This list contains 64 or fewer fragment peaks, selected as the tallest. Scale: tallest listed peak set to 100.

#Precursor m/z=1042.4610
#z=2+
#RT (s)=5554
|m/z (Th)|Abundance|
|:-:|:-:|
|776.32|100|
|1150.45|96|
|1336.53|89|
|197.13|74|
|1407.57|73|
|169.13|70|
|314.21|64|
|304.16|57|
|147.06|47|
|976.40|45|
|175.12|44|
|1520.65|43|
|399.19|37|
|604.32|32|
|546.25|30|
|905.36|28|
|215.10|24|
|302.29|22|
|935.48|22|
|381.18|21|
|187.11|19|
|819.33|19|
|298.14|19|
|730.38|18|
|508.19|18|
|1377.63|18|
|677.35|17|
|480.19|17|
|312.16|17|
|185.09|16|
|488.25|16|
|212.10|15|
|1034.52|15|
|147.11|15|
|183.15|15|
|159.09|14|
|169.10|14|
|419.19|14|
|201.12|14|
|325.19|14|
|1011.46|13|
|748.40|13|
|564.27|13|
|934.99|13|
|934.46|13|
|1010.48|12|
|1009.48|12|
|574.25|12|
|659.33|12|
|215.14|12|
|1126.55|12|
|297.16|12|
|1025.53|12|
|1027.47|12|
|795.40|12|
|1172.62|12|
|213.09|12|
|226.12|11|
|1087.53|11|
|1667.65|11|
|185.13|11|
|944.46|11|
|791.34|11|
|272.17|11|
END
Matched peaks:
- 175.12: y1 +R
- 304.16: y2 +E
- 419.19: y3 +D
- 776.32: y6 +PEM
- 905.36: y7 +E
- 976.40: y8 +A
- 1150.45: y9 +C(+71.04)
- 1336.53: y10 +W
- 1407.57: y11 +A
- 1520.65: y12 +L
- 215.10: b2 +DV
- 564.27: b5 +TTF
- 677.35: b6 +L
- 748.40: b7 +A
- 934.46: b8 +W
- 480.19: y8-NH3^2+
- 298.14: b3-H2O
- 399.19: b4-H2O
- 546.25: b5-H2O
- 659.33: b6-H2O
- 730.38: b7-H2O
- 187.11: a2
- 185.13: internal LA
- 201.12: internal VT
- 159.09: immonium W
What it could be:
1. DVTTFLAWC(+71.04)AEPEMDER (0.90)
Precursor mass error: +2.3 ppm
Share of listed intensity explained: 53%
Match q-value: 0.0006
Measured neutral mass: 2082.907 Da
Order not shown by the fragments: D1-V2, T3-F5, P12-M14

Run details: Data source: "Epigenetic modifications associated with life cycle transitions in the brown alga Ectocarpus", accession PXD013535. The sample analysed here came from Ectocarpus siliculosus. Recorded for this sample: strain: Ec32; material: histones from isolated nuclei; extract: acid-extracted histones, SDS-PAGE gel band, protease digest. The digest was prepared with trypsin. Spectra from Q Exactive HF-X, fragmentation method HCD.